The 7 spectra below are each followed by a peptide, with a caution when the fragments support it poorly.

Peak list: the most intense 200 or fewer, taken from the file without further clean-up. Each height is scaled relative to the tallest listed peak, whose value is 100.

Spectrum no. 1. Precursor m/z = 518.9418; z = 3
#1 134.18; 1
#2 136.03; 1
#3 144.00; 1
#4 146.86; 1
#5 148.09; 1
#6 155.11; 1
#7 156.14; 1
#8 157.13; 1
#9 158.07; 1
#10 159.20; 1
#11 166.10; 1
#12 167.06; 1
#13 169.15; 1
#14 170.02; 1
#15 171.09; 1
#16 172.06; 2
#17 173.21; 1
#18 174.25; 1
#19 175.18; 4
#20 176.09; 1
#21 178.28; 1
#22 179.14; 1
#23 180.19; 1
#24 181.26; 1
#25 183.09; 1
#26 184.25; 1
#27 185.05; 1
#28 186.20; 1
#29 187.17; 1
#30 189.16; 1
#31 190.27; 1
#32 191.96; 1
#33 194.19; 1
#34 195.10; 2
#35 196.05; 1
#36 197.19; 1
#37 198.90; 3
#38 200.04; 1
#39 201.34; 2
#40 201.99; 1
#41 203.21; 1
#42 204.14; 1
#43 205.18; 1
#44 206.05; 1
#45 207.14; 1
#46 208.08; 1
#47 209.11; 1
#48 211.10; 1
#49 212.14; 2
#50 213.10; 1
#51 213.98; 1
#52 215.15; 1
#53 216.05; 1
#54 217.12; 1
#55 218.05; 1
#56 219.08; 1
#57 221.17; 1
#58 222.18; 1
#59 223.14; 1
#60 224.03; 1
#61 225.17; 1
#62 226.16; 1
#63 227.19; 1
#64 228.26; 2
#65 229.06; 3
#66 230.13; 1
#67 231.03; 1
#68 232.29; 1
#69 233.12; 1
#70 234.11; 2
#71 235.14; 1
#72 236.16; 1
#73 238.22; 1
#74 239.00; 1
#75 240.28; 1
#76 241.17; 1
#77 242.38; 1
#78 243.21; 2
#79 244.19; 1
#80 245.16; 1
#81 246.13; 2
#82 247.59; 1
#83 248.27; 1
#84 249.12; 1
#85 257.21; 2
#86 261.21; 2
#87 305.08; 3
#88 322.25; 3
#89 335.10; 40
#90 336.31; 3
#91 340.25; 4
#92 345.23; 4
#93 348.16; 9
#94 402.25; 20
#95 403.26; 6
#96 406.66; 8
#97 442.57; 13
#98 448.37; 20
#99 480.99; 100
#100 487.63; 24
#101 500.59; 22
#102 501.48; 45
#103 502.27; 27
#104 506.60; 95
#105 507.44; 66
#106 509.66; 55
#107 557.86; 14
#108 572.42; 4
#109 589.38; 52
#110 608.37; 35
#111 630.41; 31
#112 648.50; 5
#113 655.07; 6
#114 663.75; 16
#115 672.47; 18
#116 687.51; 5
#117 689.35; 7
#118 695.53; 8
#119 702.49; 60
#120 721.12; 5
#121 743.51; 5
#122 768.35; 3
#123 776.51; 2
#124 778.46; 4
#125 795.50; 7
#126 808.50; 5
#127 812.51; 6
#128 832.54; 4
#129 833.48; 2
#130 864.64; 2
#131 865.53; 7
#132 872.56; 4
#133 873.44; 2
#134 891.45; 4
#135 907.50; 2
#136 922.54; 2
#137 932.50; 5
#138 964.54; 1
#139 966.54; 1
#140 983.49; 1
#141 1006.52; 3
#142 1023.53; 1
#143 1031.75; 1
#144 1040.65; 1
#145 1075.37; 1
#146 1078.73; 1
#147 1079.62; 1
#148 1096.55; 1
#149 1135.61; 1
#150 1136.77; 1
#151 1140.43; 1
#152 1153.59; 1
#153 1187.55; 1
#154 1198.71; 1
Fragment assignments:
y(3) +ASK 305.08
y(4) +P 402.25
y(6) +DI 630.41
y(7) +I 743.51
y(8) +E 872.56
y(10)++ +GK(cam) 557.86
y(11)++ +T 608.37
y(12)++ +Q 672.47
y(13)++ +P 721.12
y(13)+++ 480.99
b(2) +NP 212.14
b(3) +Q 340.25
b(7) 812.51
b(7)++ 406.66
b(8)-H2O 907.50
y(12)-H2O++ or y(12)-NH3++ 663.75
y(4) isotope 403.26
y(8) isotope 873.44
Proposed sequence: NPQTGK(cam)EIDIPASK [55%]; alternatively NPQTGKE(cam)IDIPASK [15%]; alternatively something unlisted [30%]

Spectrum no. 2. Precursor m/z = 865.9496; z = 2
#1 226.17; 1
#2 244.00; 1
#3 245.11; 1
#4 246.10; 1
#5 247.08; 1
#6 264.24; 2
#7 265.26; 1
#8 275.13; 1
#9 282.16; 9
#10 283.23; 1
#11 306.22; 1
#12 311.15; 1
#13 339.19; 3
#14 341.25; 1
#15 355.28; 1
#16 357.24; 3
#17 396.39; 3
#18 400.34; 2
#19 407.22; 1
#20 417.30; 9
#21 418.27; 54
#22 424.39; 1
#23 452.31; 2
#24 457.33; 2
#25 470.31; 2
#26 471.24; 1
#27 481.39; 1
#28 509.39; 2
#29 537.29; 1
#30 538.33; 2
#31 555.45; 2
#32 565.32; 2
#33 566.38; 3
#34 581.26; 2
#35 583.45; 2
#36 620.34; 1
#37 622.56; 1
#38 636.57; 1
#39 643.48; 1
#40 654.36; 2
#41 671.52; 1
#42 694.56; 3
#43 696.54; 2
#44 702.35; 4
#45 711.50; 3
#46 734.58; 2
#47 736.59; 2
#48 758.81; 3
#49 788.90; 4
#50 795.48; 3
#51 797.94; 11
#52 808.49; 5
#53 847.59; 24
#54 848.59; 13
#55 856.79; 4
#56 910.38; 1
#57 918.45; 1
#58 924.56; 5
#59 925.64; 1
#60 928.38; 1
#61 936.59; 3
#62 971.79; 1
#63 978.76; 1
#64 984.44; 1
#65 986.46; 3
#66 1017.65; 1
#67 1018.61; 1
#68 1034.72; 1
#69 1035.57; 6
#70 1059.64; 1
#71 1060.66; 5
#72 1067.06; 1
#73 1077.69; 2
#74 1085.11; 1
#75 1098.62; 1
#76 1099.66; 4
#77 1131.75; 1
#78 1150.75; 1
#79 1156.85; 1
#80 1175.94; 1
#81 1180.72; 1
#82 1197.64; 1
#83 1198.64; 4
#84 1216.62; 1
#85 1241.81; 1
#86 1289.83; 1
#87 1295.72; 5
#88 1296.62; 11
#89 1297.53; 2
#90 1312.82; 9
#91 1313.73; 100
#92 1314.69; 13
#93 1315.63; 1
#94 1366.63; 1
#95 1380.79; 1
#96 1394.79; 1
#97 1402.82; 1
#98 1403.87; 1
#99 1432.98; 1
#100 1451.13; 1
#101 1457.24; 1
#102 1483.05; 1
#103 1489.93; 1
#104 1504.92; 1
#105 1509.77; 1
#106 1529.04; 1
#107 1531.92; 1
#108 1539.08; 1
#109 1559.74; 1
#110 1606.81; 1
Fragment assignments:
y(3) +PR(+10)K(+8) 418.27
y(5) +YD 696.54
y(6) +V 795.48
y(7) +E 924.56
y(8) +K(+8) 1060.66
y(11)++ +NND 702.35
y(13)++ +VL 808.49
b(8) 936.59
b(9) +V 1035.57
b(10) +Y 1198.64
b(11) +D 1313.73
b(13)++ +PR(+10) 788.90
y(3)-H2O 400.34
b(5)-H2O 538.33
b(11)-H2O 1295.72
b(11)-NH3 1296.62
y(7) isotope 925.64
b(11)-NH3 isotope 1297.53
b(11) isotope 1314.69
Proposed sequence: DVLNNDK(+8)EVYDPR(+10)K(+8) [99%]
Protein match: Fructose-bisphosphate aldolase (fba, P67477)
Protein positions: 246-259

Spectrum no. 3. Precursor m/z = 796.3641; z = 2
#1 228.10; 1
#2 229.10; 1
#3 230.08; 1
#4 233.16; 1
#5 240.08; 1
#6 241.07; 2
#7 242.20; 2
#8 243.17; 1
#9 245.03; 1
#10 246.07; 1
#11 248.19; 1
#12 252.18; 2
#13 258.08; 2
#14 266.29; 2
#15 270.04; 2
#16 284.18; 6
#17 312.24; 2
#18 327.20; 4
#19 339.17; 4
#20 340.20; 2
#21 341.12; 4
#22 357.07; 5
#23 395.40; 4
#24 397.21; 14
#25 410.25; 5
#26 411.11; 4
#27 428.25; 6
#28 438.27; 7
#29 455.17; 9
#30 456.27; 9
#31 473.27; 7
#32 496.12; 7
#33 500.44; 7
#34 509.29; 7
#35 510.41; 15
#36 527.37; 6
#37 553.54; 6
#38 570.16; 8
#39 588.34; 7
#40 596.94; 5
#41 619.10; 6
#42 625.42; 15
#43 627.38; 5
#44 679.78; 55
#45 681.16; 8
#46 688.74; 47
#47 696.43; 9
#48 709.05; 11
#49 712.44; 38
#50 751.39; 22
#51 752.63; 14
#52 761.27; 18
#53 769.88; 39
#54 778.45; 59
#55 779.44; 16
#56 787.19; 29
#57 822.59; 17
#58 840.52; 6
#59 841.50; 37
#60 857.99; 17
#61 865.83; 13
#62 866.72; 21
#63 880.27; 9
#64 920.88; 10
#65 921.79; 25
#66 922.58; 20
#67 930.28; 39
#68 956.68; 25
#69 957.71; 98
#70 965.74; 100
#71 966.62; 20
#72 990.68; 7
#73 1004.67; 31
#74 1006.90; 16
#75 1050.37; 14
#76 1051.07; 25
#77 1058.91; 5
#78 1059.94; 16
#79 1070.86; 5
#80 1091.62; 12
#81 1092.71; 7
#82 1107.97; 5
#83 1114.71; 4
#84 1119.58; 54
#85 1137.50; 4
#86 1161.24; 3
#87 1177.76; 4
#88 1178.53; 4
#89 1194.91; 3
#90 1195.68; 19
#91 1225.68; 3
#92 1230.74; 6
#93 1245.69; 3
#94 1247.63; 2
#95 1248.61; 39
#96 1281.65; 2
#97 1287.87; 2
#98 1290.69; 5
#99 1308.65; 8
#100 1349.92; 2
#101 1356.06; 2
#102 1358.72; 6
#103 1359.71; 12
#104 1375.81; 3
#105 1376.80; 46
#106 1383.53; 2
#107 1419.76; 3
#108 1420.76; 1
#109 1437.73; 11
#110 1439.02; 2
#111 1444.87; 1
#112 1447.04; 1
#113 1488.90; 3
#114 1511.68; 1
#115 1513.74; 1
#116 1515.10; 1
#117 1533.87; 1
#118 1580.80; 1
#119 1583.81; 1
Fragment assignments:
y(2) +EK(+8) 284.18
y(3) +L 397.21
y(4) +I 510.41
y(5) +D 625.42
y(6) +S 712.44
y(7) +E 841.50
y(8) +Y 1004.67
y(9) +D 1119.58
y(10) +E 1248.61
y(11) +Q 1376.80
y(11)++ 688.74
b(4) 473.27
b(5) +D 588.34
b(6) +Y 751.39
b(7) +E 880.27
b(10) +SDI 1195.68
b(11) +L 1308.65
b(12) +E 1437.73
y(2)-H2O 266.29
y(10)-H2O 1230.74
y(11)-H2O 1358.72
y(11)-NH3 1359.71
b(3)-NH3 327.20
b(4)-H2O 455.17
b(5)-H2O 570.16
b(10)-NH3 1178.53
b(11)-H2O 1290.69
b(12)-H2O 1419.76
precursor-H2O++ 787.19
Proposed sequence: SQQEDYESDILEK(+8) [99%]
Protein match: Glycine betaine transporter 1 (NWMN_1261, A0A0H3K8I4)
Protein positions: 524-536

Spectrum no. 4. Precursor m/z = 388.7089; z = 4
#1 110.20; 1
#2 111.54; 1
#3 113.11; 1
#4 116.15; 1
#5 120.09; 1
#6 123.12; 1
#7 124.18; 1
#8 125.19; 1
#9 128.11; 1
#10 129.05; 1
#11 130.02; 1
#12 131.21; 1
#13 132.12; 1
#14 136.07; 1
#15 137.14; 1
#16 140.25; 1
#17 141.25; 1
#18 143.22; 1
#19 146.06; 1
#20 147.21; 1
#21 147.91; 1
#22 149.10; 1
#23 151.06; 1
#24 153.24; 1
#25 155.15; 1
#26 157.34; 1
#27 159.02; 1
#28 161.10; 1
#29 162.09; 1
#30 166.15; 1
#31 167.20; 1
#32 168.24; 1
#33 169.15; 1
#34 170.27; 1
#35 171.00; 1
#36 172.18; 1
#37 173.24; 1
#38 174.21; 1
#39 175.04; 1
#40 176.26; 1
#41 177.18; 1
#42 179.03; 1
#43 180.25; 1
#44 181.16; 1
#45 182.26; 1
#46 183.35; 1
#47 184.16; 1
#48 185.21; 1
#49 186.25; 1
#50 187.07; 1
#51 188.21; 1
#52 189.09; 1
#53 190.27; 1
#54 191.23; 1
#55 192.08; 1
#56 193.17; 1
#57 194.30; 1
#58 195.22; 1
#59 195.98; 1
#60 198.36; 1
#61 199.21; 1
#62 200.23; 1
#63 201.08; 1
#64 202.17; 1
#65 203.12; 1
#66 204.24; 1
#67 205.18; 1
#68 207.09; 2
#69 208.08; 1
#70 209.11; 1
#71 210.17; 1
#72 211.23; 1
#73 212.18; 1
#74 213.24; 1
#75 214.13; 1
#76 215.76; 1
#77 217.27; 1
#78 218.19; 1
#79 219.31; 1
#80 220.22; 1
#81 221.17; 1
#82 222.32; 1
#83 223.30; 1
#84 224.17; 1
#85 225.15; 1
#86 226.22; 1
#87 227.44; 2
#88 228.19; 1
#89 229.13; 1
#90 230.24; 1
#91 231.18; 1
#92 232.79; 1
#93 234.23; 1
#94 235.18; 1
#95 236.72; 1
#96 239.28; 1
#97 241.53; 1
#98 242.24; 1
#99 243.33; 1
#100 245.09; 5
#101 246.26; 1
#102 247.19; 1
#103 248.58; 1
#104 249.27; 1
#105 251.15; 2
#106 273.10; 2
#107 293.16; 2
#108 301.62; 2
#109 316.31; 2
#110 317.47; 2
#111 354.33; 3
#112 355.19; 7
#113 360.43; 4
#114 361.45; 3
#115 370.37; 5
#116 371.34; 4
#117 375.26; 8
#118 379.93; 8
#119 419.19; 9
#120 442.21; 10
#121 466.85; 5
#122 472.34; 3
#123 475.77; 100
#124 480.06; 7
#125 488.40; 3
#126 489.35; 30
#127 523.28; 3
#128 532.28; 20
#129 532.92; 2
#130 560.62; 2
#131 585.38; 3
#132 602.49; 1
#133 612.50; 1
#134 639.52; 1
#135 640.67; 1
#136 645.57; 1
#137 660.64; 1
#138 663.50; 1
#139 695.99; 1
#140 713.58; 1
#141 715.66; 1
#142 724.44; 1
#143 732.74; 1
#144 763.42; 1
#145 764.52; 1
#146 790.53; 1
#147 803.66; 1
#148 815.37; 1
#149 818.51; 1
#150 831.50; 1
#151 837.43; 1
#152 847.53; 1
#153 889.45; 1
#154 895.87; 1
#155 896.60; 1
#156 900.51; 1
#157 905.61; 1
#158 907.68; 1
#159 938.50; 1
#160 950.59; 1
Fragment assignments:
y(3) +GYK(+8) 375.26
y(4) +N 489.35
y(4)++ 245.09
b(7)++ 419.19
b(8)++ +L 475.77
b(9)++ +L 532.28
y(4)-NH3 472.34
y(5)-NH3 585.38
Proposed sequence: SK(+8)HFAEELLNGYK(+8) [99%]
Protein match: Putative universal stress protein SAV1710 (SAV1710, Q99TF3)
Protein positions: 60-72

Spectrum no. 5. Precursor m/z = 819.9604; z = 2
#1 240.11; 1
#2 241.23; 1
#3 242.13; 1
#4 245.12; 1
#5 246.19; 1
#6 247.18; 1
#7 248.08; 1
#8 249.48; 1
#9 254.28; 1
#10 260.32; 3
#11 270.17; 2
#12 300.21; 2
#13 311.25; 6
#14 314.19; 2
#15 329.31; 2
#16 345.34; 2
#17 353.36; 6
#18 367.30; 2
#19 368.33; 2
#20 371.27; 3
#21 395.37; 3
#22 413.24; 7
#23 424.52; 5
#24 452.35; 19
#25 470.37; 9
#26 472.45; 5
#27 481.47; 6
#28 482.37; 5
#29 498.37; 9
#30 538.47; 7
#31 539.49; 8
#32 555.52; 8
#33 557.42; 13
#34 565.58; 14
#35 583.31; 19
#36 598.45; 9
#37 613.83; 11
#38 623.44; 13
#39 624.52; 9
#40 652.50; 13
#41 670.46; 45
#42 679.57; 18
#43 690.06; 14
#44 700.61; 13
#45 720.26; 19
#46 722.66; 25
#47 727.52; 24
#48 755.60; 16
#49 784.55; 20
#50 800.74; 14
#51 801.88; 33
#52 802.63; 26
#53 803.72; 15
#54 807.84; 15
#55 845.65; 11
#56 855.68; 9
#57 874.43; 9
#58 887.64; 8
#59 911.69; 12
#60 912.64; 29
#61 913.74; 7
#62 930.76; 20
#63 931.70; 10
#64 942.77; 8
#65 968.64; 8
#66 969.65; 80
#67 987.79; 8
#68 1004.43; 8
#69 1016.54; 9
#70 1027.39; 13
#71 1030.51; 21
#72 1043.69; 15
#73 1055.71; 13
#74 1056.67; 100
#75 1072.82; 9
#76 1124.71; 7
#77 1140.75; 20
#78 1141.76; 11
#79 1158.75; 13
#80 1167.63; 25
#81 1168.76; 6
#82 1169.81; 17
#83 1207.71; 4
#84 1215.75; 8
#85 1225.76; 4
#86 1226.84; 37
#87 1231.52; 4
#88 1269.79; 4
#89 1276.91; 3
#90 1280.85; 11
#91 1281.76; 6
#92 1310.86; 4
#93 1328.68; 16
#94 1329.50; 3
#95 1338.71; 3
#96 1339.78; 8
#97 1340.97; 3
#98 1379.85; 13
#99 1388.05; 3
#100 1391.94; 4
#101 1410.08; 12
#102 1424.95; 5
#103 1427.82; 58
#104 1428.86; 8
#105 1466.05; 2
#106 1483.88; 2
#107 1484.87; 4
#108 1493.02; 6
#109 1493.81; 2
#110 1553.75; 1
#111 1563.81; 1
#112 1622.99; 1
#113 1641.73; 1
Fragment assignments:
y(3) +VGK(+8) 311.25
y(4) +L 424.52
y(8) 855.68
y(10) +GG 969.65
y(11) +S 1056.67
y(12) +I 1169.81
y(13) +G 1226.84
y(14) +L 1339.78
y(15)++ +V 720.26
b(4) 413.24
b(5) +G 470.37
b(9) 784.55
b(13) 1215.75
b(14) +L 1328.68
b(15) +V 1427.82
b(16) +G 1484.87
b(4)-H2O 395.37
b(5)-H2O 452.35
b(6)-H2O 565.58
b(7)-H2O 652.50
b(14)-H2O 1310.86
a(6) 555.52
b(7) or y(14)++ 670.46
y(7) or b(8) 727.52
y(9) or b(10) 912.64
b(14) isotope 1329.50
y(14) isotope 1340.97
b(15) isotope 1428.86
Proposed sequence: SLVLGISGGQDSTLVGK(+8) [99%]
Protein match: NH(3)-dependent NAD(+) synthetase (nadE, A6QIE0)
Protein positions: 43-59

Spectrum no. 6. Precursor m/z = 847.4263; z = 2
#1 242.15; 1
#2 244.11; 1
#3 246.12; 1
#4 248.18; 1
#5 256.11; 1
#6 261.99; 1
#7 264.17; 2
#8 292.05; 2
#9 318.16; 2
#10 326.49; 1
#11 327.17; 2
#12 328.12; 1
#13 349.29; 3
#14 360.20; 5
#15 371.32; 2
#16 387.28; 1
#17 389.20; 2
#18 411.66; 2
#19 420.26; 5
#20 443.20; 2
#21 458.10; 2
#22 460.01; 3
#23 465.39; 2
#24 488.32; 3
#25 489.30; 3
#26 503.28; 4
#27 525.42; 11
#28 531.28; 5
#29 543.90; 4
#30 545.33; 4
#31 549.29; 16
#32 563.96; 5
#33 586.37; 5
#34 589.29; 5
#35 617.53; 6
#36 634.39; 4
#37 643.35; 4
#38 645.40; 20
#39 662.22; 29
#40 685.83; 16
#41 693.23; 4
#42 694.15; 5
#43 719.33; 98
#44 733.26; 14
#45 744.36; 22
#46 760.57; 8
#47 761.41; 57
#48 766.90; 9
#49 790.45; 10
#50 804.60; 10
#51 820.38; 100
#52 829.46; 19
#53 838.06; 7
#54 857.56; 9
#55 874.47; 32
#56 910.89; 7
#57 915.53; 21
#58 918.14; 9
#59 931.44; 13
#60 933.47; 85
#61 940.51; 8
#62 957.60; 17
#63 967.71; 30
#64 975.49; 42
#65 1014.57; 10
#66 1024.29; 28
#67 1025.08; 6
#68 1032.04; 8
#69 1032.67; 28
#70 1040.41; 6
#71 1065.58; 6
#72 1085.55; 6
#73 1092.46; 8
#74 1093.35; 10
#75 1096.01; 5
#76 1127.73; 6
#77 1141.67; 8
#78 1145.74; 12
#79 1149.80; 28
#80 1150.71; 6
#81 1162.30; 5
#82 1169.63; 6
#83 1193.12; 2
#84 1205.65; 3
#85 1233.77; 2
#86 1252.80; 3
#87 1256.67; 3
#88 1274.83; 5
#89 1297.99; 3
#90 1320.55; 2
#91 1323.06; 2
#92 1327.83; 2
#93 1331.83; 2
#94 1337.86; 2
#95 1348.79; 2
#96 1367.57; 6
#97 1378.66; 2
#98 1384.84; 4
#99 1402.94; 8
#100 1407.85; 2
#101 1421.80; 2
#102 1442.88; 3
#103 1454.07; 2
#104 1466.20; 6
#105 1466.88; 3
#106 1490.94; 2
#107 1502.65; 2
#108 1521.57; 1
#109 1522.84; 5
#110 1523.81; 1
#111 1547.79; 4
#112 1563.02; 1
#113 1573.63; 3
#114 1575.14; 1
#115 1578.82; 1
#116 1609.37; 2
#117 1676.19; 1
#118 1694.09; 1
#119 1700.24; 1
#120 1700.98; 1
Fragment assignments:
y(7) 719.33
y(8) +T 820.38
y(9) +L 933.47
y(10) +V 1032.67
y(11) +L 1145.74
b(2) +(cam)-AY 292.05
b(4) +GA 420.26
b(5) +E 549.29
b(6) +L 662.22
b(7) +V 761.41
b(8) +L 874.47
b(9) +T 975.49
y(9)-H2O 915.53
y(10)-H2O 1014.57
y(12)-H2O 1256.67
b(5)-H2O 531.28
b(7)-NH3 744.36
b(9)-H2O 957.60
a(2) 264.17
a(6) 634.39
a(7) 733.26
Proposed sequence: (cam)-AYGAELVLTPGSEAMK [75%]; alternatively something unlisted [25%]

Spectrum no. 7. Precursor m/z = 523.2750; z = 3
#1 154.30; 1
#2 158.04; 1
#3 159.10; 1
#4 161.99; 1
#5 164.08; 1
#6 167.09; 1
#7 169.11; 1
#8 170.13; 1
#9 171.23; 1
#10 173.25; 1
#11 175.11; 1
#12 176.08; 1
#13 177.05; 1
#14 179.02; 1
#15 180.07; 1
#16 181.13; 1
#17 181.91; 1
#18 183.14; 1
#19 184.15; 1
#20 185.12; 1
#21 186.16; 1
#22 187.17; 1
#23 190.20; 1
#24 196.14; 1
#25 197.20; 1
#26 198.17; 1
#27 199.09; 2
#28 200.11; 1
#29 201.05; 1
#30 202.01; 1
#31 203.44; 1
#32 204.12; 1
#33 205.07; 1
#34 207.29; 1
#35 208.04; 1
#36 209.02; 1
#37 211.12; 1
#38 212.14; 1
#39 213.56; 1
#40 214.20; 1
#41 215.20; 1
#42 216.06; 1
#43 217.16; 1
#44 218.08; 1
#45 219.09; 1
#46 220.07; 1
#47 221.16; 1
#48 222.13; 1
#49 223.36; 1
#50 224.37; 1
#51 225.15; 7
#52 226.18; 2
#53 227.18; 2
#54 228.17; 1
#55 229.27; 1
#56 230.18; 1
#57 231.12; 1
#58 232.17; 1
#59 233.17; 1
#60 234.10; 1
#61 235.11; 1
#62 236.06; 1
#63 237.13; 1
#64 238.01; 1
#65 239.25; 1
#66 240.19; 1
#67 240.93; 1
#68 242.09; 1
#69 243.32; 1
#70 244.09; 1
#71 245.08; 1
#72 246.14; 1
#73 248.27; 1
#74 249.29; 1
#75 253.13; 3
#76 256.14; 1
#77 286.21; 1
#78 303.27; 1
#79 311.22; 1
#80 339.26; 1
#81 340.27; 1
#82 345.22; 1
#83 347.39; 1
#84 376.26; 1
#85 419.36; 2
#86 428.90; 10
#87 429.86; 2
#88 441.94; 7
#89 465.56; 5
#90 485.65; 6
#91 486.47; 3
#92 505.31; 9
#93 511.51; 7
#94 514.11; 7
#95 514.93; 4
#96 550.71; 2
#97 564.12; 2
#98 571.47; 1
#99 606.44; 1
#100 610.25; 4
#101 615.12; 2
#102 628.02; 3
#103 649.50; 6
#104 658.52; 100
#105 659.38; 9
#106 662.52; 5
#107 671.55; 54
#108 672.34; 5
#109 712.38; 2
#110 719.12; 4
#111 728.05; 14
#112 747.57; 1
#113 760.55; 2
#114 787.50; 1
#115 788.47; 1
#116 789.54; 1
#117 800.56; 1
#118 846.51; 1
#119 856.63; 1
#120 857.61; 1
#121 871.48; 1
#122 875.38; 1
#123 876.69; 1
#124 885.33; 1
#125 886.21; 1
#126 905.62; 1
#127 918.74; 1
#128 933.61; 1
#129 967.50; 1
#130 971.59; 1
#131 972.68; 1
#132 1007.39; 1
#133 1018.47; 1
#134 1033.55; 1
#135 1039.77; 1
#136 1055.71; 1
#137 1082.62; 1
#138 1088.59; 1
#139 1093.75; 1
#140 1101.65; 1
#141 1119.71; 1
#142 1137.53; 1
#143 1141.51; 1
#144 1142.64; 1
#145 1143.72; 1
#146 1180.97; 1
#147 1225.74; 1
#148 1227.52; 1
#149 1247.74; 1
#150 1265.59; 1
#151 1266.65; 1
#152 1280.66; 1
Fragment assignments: -
Proposed sequence: unidentified

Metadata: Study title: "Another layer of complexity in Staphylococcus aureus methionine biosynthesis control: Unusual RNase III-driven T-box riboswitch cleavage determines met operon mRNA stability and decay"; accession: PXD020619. The material is from Staphylococcus aureus subsp. aureus str. Newman. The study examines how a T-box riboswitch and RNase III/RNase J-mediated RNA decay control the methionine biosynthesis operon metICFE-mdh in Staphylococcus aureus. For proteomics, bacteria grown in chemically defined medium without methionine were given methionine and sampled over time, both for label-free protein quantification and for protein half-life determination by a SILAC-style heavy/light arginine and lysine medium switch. Proteins were proteolysed with trypsin. The fragment scans are low resolution (about ±0.5 m/z).